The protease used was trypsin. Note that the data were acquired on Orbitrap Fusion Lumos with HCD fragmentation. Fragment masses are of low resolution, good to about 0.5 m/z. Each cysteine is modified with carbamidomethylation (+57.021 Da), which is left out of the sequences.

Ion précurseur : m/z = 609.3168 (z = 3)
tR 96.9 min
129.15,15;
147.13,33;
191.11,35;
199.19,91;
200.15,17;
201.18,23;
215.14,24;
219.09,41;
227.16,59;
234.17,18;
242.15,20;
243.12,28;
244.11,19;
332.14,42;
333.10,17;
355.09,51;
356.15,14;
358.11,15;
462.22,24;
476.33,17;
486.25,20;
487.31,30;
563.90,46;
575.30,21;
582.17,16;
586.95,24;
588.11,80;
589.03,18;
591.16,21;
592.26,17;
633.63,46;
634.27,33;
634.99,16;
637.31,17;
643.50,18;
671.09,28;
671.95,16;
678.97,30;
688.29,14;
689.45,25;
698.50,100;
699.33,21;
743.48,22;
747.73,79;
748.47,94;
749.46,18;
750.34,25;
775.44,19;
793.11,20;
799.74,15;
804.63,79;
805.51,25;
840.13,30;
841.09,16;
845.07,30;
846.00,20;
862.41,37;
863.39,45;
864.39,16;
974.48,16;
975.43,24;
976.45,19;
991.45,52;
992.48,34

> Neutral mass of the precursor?
1824.929 Da, found by subtracting 1.00728 from the m/z and multiplying the difference by 3.

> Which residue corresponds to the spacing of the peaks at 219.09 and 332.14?
The separation is 113.05, consistent with leucine or isoleucine (L/I) at residue mass 113.08.

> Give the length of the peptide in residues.
It contains 16 residues.

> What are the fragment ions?
129.15 -> y1-H2O+ | 147.13 -> y1+ | 191.11 -> a2+ | 219.09 -> b2+ | 234.17 -> y2+ | 332.14 -> b3+ | 462.22 -> y4+ | 476.33 -> y8++ | 633.63 -> y11++ | 698.50 -> y12++ | 747.73 -> b13++ or y13++ | 804.63 -> y14++ | 840.13 -> y15++

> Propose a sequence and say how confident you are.
- M[Oxidation]ALVESLDYLRGEVSK (prob. 0.99)

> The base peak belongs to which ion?
That peak, m/z 698.50, is y12++: the last 12 residues (ESLDYLRGEVSK), charge 2+.

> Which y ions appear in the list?
y1, y2, y4, y8, y11, y12, y14 and y15.

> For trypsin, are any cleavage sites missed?
The chain stayed uncut after R11, which makes 1.